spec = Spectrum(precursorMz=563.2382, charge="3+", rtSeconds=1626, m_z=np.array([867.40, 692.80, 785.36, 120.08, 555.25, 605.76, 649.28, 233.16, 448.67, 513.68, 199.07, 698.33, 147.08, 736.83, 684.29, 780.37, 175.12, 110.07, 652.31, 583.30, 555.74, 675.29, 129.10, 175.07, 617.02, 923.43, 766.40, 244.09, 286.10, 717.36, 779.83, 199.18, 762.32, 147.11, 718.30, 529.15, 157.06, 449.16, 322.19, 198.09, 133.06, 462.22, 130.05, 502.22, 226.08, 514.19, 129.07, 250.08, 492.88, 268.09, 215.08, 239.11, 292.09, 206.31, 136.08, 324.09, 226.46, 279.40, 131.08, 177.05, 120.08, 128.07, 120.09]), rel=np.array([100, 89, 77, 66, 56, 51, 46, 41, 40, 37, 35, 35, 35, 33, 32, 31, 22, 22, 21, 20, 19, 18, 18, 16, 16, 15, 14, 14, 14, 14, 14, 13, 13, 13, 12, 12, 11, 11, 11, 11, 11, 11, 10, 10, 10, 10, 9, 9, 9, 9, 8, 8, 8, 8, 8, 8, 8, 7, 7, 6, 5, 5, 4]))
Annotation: y12++ at 692.80, y6 at 785.36, imm. F at 120.08, y10++ at 605.76, y11++ at 649.28, b2-H2O at 199.07, y5 at 698.33, internal SS-CO at 147.08, y12-NH3++ at 684.29, y1 at 175.12, imm. H at 110.07, y4 at 583.30, internal SS at 175.07, b3-H2O at 286.10, y14++ at 779.83, internal SS-H2O at 157.06, y2 at 322.19, b1 at 130.05
Proposed peptide: [+42.0106]-SSSSSSSNHSDNFFR
Confidence: 0.99
Modifications: acetylation on the N-terminus; Theoretical neutral mass: 1686.6870 Da; Protein match: Phosphatidylinositol-3,5-bisphosphate 3-phosphatase MTMR14 (MTMR14, Q8NCE2); Location: 512-526; Species: Homo sapiens

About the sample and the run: The sample was obtained from Homo sapiens. Protein cleavage by trypsin. Fragmentation | HCD.